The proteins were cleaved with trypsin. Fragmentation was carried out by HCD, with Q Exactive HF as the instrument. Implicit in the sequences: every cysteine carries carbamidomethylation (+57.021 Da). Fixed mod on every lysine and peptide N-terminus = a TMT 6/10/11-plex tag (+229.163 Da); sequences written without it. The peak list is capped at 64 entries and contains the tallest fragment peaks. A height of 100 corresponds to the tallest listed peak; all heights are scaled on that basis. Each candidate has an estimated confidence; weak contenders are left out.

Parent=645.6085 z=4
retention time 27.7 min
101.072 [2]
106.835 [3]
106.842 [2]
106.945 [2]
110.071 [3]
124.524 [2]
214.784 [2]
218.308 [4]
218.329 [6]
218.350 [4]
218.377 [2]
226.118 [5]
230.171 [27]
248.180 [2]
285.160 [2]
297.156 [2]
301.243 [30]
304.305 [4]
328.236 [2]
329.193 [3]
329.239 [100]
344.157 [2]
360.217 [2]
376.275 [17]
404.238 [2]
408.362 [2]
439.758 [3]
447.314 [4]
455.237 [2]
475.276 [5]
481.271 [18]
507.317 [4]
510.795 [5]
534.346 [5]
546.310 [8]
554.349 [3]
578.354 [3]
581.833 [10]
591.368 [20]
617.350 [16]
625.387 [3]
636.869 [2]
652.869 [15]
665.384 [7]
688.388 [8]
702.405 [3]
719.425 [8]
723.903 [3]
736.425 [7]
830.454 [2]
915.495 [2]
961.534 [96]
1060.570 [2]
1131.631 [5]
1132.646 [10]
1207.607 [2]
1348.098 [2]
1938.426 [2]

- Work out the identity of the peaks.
  376.28 y1 +K; 447.31 y2 +A; 534.35 y3 +S; 591.37 y4 +G; 719.43 y5 +Q; 360.22 y5²⁺; 961.53 y7 +NQ; 481.27 y7²⁺; 404.24 b5²⁺; 439.76 b6²⁺ +A; 475.28 b7²⁺ +A; 510.80 b8²⁺ +A; 546.31 b9²⁺ +A; 581.83 b10²⁺ +A; 617.35 b11²⁺ +A; 652.87 b12²⁺ +A; 688.39 b13²⁺ +A; 723.90 b14²⁺ +A; 702.41 y5-NH3; 830.45 y6-NH3; 344.16 internal TNQ; 101.07 immonium Q; 110.07 immonium H; 230.17 whole tag

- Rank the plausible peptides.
  LAQQHAAAAAAAAAATNQQGSAK
Assignment confidence: 0.99